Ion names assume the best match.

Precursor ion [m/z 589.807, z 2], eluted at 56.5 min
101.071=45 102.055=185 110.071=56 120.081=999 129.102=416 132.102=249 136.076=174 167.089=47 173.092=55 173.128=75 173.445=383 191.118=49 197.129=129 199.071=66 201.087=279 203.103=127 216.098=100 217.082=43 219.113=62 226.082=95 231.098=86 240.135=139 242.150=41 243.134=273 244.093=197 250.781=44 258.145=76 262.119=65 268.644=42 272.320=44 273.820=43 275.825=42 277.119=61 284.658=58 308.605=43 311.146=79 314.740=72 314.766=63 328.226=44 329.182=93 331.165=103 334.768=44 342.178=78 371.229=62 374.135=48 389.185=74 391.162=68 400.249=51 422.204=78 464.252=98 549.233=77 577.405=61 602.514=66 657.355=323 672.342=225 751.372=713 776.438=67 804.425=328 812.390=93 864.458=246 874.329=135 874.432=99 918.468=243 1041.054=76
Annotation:
| m/z | ion |
|---|---|
| 132.102 | y1 +I |
| 258.145 | b2 +KE |
| 371.229 | b3 +L |
| 657.355 | b6 +QSA |
| 329.182 | b6 2+ |
| 804.425 | b7 +F |
| 918.468 | b8 +N |
| 243.134 | y2-H2O |
| 240.135 | b2-H2O |
| 284.658 | b5-H2O 2+ |
| 391.162 | internal FNE |
| 101.071 | Imm-Q |
| 102.055 | Imm-E |
| 120.081 | Imm-F |
Suggested sequence: KELQSAFNEI (prob. 0.99)
Modifications: none
Theoretical neutral mass: 1177.5979 Da
Intensity explained: 36%
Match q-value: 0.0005
Protein match: Centromere-associated protein E (CENPE, Q02224)
Position in protein: 688-697
Order taken from the database: K1-E2, Q4-A6

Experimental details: The biological source of the sample is Homo sapiens. Enzyme field: none; sample not digested. Instrument: Orbitrap Fusion.